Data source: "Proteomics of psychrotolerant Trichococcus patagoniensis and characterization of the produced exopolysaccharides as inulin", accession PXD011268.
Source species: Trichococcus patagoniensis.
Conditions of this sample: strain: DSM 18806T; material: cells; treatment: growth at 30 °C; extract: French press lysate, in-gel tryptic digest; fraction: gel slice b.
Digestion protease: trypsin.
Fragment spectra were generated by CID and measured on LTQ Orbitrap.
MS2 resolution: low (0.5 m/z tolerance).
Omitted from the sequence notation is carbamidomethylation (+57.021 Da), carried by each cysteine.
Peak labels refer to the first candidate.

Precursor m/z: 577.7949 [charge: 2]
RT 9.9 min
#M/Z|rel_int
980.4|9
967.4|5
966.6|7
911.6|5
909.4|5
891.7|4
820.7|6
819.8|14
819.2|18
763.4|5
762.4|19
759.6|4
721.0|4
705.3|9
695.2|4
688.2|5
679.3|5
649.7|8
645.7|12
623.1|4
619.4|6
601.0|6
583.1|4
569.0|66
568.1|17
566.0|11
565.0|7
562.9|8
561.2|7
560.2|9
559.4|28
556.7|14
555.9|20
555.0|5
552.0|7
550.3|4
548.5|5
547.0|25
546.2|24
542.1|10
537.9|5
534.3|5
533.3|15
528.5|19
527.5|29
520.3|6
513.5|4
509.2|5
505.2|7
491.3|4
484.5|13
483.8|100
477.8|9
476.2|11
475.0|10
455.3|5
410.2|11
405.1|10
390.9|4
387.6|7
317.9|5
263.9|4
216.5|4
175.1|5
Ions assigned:
483.8 → y9^2
569.0 → precursor-H2O^2
527.5 → y10^2
762.4 → y7
476.2 → y4
410.2 → y8^2
405.1 → y3
705.3 → y6
980.4 → b10
966.6 → y9
679.3 → b7
763.4 → y7 isotope
175.1 → y1
967.4 → y9 isotope
First choice: TSFGGKTATER - 99%
Intensity explained: 40%; Bond coverage: 8 of 10; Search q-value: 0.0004; Protein match: Putative Zn-dependent peptidase (C8U37_10732, A0A2T5ILG3); Observed mass: 1153.575 Da; Order not shown by the fragments: K6-T7, T9-E10